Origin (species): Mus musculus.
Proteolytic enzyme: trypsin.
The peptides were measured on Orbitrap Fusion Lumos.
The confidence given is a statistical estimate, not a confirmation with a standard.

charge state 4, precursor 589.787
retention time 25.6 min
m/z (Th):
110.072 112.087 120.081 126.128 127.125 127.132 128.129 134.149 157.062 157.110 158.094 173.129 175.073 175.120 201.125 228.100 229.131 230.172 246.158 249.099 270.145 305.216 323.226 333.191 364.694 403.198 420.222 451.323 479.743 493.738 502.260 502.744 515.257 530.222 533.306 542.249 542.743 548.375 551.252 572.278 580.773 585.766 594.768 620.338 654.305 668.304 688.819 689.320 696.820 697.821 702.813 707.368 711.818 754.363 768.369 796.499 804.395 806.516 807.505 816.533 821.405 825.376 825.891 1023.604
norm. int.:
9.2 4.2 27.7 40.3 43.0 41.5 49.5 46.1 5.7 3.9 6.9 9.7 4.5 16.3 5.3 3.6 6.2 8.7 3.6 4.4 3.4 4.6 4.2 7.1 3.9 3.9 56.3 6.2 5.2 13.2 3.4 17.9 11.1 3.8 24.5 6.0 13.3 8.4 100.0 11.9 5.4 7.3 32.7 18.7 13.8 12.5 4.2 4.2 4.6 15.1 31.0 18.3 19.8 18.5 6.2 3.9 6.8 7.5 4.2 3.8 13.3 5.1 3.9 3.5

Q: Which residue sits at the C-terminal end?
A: Arginine, symbol R.

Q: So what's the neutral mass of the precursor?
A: 2355.119 Da = 4 × (m/z − 1.00728).

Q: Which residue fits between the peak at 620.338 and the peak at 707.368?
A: A gap of 87.030 fits serine (S), residue mass 87.032.

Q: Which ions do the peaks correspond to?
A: y1 175.120, y2 246.158, y3 333.191, y4 420.222, y5 533.306, y6 620.338, y7 707.368, y8 821.405, b5++ 229.131, b6 572.278, b7++ 364.694, b9++ 493.738, b10++ 551.252, b11++ 594.768, b12++ 668.304, b13++ 711.818, b14++ 768.369, b15++ 825.376, y1-H2O 157.110, y1-NH3 158.094, y4-NH3 403.198, y8-NH3 804.395, y10-H2O++ 502.260, b10-H2O++ 542.249, b10-NH3++ 542.743, b11-H2O++ 585.766, b13-H2O++ 702.813, internal SS-H2O 157.062, internal SL-CO 173.129, internal SS 175.073, internal SL 201.125, internal DREE 530.222, imm(R-NH3) 112.087, imm(F) 120.081

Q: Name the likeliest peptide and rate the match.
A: RGVSGDREEN[Deamidated]SFSLNSSISSAR
Match probability: 0.99
Other candidates: none

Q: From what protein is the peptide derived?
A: Microtubule-associated protein 2 (Map2, P20357), residues 1557 to 1578.

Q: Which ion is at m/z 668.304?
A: The peak at m/z 668.304 is b12++: the first 12 residues (RGVSGDREENSF), charge 2+.

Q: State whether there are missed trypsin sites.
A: Missed cleavages: 2; C-terminal to R1 and R7.